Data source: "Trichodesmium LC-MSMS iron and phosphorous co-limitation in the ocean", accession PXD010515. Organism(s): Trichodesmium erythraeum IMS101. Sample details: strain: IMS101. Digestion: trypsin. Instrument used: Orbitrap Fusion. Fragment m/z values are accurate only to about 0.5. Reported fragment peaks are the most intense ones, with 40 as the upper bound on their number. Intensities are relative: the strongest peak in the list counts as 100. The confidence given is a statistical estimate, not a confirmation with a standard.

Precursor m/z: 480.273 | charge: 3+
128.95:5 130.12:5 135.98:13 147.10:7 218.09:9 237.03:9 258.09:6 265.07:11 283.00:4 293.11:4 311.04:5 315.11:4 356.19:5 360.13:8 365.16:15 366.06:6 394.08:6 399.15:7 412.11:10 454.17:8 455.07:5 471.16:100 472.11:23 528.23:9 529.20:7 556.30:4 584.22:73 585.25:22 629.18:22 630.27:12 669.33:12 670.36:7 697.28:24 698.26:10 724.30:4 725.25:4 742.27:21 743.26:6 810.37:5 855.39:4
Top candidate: RAGADLILTYFAK
ID confidence: confident
Modifications: none
Theoretical neutral mass: 1437.7980 Da
Cleavages seen: 9 of 12
Taxon: Trichodesmium erythraeum
Stretches of unproven order: R1-A4
Interpreted peaks:
- 135.98: imm Y
- 147.10: y1
- 218.09: y2
- 265.07: y4^2
- 293.11: b6^2
- 315.11: y5^2
- 356.19: b4
- 365.16: y3
- 454.17: b5-NH3
- 471.16: b5
- 472.11: b5+i
- 528.23: y4
- 584.22: b6
- 585.25: b6+i
- 629.18: y5
- 630.27: y5+i
- 697.28: b7
- 698.26: b7+i
- 724.30: y6-H2O
- 742.27: y6
- 743.26: y6+i
- 810.37: b8
- 855.39: y7